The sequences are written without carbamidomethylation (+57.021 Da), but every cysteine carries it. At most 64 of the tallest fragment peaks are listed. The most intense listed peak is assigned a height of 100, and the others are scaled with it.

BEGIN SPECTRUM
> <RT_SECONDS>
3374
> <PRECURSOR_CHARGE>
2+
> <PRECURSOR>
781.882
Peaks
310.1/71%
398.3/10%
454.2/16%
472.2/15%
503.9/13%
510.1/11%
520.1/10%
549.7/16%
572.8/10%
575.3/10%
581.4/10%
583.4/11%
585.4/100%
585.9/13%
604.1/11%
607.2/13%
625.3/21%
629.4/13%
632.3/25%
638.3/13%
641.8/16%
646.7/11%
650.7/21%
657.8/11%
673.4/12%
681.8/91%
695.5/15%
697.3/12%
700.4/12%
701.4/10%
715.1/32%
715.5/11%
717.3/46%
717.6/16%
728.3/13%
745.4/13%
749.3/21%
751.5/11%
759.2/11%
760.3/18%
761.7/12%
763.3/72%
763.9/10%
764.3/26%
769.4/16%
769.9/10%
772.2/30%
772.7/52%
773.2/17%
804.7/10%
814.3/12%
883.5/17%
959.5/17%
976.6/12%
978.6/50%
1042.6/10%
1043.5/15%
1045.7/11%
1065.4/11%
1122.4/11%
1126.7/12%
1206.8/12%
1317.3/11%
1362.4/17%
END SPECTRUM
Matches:
- TVVGDDEFDPNKVK (98%)
PTMs: none
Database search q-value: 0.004
From protein: Uncharacterized protein (AB1Y20_021734, A0AB34JN27)
Residues: 775-788
Measured neutral mass: 1561.749 Da
Residues whose order the peaks leave open: T1-V2, G4-D5, E7-F8, P10-K14
Fragment annotation:
585.4  y5
700.4  y6
976.6  y8
632.3  y11 2+
681.8  y12 2+
472.2  b5
978.6  b9
959.5  y8-NH3
454.2  b5-H2O
772.7  prec-H2O 2+

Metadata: Sample from Prymnesium parvum. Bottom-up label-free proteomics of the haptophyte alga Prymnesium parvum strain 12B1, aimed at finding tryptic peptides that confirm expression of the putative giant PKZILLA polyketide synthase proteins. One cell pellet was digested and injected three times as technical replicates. The protease here was trypsin. Spectra from Orbitrap Fusion, fragmentation method CID. The fragment scans are low resolution (about ±0.5 m/z).